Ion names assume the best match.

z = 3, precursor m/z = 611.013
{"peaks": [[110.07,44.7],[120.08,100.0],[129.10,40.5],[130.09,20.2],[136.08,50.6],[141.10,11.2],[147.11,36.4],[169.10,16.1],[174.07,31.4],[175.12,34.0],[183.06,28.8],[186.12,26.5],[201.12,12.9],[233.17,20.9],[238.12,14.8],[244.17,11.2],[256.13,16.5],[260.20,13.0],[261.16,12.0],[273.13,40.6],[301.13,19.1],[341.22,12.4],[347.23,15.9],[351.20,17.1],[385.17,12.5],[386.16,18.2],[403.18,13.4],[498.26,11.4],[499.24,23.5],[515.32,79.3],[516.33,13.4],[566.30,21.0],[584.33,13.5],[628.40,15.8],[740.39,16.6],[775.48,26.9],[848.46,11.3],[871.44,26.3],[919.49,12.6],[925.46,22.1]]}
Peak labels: Imm-H = 110.07; Imm-F = 120.08; y1-18 = 129.10; y1-17 = 130.09; internal-PA-28 = 141.10; y1 = 147.11; internal-PA = 169.10; y4-17^2 = 201.12; internal-LF-28 = 233.17; internal-PAS-18 = 238.12; internal-PAS = 256.13; y2 = 260.20; internal-LF = 261.16; y3 = 347.23; b3-18 = 385.17; b3-17 = 386.16; b3 = 403.18; b4-18 = 498.26; b4-17 = 499.24; y5 = 515.32; y6 = 628.40; b6-17 = 740.39; y7 = 775.48; b8-18 = 925.46
Putative peptide: QHHLIQEGLFLPASIK
Confidence in the match: 0.90
Modified residues: none | Chemical formula: C85H135N23O22 | Share of listed intensity explained: 62% | Cleavages seen: 7 of 15

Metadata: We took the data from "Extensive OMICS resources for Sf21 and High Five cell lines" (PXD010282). Species in the dataset: Spodoptera frugiperda and Trichoplusia ni. Conditions of this sample: strain: Sf21; material: cells; extract: tryptic peptides, high pH reversed-phase prefractionated; method: MaxQuant Andromeda peak list, HCD FTMS. The proteins were cleaved with trypsin. Charge deconvolution was applied to those fragments whose charge was readable.